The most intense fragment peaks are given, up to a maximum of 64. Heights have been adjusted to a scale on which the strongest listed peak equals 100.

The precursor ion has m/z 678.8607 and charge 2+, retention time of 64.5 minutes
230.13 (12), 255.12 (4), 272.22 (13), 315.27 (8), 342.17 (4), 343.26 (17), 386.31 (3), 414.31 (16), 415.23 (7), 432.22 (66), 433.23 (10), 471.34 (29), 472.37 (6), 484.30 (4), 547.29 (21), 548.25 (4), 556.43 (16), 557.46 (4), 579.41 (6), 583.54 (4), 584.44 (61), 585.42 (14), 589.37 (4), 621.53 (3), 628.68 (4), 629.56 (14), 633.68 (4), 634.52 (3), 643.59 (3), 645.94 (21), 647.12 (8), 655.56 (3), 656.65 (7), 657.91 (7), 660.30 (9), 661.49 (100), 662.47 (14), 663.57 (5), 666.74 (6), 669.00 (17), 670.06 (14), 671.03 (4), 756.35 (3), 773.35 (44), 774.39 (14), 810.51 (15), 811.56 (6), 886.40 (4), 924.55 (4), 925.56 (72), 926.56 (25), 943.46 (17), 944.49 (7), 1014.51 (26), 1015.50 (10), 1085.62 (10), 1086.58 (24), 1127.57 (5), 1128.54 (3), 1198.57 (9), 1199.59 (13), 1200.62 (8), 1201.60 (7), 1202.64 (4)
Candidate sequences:
#1 [TMT6plex]-LAGIPEDC[Carbamidomethyl]PR (confidence 0.99)
PTMs: a TMT 6/10/11-plex tag on the N-terminus and carbamidomethylation on C8
Precursor error: -0.1 ppm
Explained intensity: 59%
Bond coverage: 7 of 9
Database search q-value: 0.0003
Precursor neutral mass: 1355.707 Da
Order taken from the database: P5-E6, P9-R10
Fragment assignments: 255.12 [y2-17]; 272.22 [y2]; 315.27 [a1]; 343.26 [b1]; 386.31 [a2]; 414.31 [b2]; 432.22 [y3]; 433.23 [y3 iso1]; 471.34 [b3]; 547.29 [y4]; 548.25 [y4 iso1]; 556.43 [a4]; 584.44 [b4]; 585.42 [b4 iso1]; 756.35 [y6-17]; 773.35 [y6]; 774.39 [y6 iso1]; 810.51 [b6]; 811.56 [b6 iso1]; 886.40 [y7]; 925.56 [b7]; 926.56 [b7 iso1]; 943.46 [y8]; 944.49 [y8 iso1]; 1014.51 [y9]; 1015.50 [y9 iso1]; 1085.62 [b8]

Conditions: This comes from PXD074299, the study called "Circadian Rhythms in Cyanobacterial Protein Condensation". Derived from Synechococcus elongatus PCC 7942 = FACHB-805. The study asks how the circadian clock controls glycogen metabolism in the cyanobacterium Synechococcus elongatus PCC 7942, focusing on rhythmic condensation of glycogen synthase GlgA. Cells collected at dawn and dusk were separated into insoluble pellet and soluble supernatant fractions, and their proteomes were compared by TMT-labelled quantitative proteomics. Sample details: strain: PCC 7942; time: dawn; extract: insoluble pellet fraction. Digestion: trypsin. Mass spectrometer Orbitrap Fusion Lumos, fragmentation CID. The fragment scans are low resolution (about ±0.5 m/z).